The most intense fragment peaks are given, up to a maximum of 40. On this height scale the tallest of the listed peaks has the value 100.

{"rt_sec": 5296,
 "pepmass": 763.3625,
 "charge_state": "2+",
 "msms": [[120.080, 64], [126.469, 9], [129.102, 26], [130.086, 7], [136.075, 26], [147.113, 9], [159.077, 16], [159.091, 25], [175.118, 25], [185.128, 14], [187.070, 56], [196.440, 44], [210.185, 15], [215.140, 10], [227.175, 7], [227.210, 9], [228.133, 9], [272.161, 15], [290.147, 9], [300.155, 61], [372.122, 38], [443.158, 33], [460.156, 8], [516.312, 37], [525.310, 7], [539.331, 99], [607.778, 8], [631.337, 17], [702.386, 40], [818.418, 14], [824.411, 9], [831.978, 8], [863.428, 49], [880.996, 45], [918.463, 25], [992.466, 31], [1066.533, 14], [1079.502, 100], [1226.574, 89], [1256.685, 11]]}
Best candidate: DAIFSETMDLLDR, high
Monoisotopic mass: 1524.7130 Da
Precursor mass error: -1.7 ppm
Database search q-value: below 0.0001
Protein: LAA1-like C-terminal TPR repeats domain-containing protein (SMACR_01948, A0A8S8ZKV3)
Residues: 1666-1678
Species: Sordaria macrospora
Order not shown by the fragments: D1-A2, T7-M8
Annotation: y9 = 1079.502, y10 = 1226.574, immonium F = 120.080, b3 = 300.155, b2 = 187.070, y7 = 863.428, y4 = 516.312, y8 = 992.466, y1 = 175.118, y5 = 631.337, a2 = 159.077, a3 = 272.161, int. AI = 185.128, y2 = 290.147, int. LL = 227.175

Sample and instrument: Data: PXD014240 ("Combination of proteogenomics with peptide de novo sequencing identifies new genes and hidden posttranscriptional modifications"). Derived from Sordaria macrospora. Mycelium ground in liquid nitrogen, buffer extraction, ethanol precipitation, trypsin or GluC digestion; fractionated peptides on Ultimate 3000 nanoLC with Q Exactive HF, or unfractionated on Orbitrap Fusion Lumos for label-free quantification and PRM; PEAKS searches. Sample details: strain: R19027 (wild type); genotype: wild type; genome: PRJNA391581; material: mycelium; time: 7 days; medium: BMM liquid medium; method: trypsin digestion, pH 8. Digested with trypsin.